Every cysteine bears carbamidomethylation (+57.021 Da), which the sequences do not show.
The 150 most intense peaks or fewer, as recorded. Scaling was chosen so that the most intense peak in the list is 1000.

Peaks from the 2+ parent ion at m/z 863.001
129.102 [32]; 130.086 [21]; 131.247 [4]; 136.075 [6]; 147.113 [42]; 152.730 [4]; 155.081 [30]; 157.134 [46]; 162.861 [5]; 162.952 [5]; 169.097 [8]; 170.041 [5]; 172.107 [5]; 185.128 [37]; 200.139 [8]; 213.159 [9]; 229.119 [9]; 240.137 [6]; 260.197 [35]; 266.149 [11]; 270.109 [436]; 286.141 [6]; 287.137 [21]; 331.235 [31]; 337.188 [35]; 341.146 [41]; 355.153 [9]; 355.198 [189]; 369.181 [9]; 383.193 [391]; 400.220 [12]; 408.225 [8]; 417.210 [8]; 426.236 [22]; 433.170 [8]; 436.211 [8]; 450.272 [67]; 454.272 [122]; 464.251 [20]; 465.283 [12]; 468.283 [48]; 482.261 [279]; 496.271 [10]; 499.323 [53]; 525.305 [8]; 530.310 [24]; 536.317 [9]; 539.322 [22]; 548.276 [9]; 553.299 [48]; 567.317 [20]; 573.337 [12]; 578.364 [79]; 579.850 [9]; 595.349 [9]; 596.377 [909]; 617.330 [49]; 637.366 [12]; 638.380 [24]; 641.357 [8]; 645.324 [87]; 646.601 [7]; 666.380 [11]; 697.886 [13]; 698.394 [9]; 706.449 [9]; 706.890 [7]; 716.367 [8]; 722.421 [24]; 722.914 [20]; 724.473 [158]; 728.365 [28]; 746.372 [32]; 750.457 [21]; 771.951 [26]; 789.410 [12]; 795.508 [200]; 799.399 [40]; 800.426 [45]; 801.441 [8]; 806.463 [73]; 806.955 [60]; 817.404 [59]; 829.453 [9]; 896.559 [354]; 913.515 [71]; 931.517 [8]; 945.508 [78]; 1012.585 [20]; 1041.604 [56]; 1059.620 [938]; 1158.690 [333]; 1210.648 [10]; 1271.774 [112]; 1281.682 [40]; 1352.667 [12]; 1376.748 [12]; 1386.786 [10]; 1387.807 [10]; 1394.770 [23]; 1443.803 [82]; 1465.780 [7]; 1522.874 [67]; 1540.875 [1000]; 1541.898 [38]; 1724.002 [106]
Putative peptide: IAPGDLVYTAKPPAALK (confident)
Molecular formula: C81H133N19O22; Monoisotopic mass: 1723.9873 Da; Share of listed intensity explained: 80%; Bonds covered: 15 of 16; Order not shown by the fragments: P13-A14
Fragment annotation:
* 129.102 = y_1-H2O
* 130.086 = y_1-NH3
* 136.075 = Y immonium
* 147.113 = y_1
* 155.081 = int PG
* 157.134 = a_2
* 169.097 = int AP
* 185.128 = b_2
* 200.139 = int AK
* 213.159 = int LV
* 229.119 = int DL
* 260.197 = y_2
* 266.149 = int PPA
* 270.109 = int PGD
* 286.141 = int GDL
* 331.235 = y_3
* 337.188 = int PPAA
* 341.146 = int APGD
* 383.193 = int PGDL
* 450.272 = int PPAAL
* 464.251 = int YTAK
* 482.261 = int PGDLV
* 499.323 = y_5
* 530.310 = y_10++
* 539.322 = a_6
* 567.317 = b_6
* 579.850 = y_11++
* 596.377 = y_6
* 645.324 = int PGDLVY
* 666.380 = b_7
* 697.886 = b_14++
* 698.394 = b_14++ iso1
* 722.421 = y_14++
* 724.473 = y_7
* 795.508 = y_8
* 806.463 = y_16++
* 829.453 = b_8
* 896.559 = y_9
* 1041.604 = y_10-H2O
* 1059.620 = y_10
* 1158.690 = y_11
* 1271.774 = y_12
* 1376.748 = b_14-H2O
* 1386.786 = y_13
* 1394.770 = b_14
* 1443.803 = y_14
* 1522.874 = y_15-H2O
* 1540.875 = y_15

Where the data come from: Species in the dataset: Spodoptera frugiperda and Trichoplusia ni. Experimental condition: strain: High Five; material: cells; extract: tryptic peptides, high pH reversed-phase prefractionated; method: MaxQuant Andromeda peak list, HCD FTMS. The proteins had been digested by trypsin. Fragments with a clear isotope pattern were recalculated as singly charged ions.